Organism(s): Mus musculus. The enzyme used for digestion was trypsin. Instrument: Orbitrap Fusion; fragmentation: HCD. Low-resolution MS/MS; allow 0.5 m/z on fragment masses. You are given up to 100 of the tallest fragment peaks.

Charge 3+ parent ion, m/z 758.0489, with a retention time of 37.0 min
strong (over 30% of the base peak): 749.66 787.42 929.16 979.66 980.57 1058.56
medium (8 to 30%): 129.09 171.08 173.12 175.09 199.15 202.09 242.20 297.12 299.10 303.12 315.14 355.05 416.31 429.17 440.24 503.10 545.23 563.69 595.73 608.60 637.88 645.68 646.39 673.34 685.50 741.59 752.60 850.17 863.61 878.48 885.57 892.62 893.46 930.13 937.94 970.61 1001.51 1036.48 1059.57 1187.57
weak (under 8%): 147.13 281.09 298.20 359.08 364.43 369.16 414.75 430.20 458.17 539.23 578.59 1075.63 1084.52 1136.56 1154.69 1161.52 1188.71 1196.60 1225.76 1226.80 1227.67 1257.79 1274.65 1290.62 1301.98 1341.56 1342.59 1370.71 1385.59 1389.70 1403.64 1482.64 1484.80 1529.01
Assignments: y1 (147.13), y7 (878.48), y10 (1225.76), y12 (1482.64), y14(2+) (850.17), y15(2+) (885.57), y16(2+) (929.16), y17(2+) (979.66), y18(2+) (1036.48), b2 (202.09), b3 (315.14), b4 (416.31), b5 (503.10), y1-H2O (129.09), y17-H2O(2+) (970.61), b3-H2O (297.12), b11-H2O(2+) (563.69), y10 isotope (1226.80)
Top candidate: NSITSATDEQPHIGNYRLQK, 0.90
Mods: none
Calculated mass: 2271.1244 Da
Explained intensity: 36%
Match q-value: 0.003
Taxon: Mus musculus
Residues the ladder does not order: N1-S2, T7-D8, E9-Q10, P11-I13, G14-Q19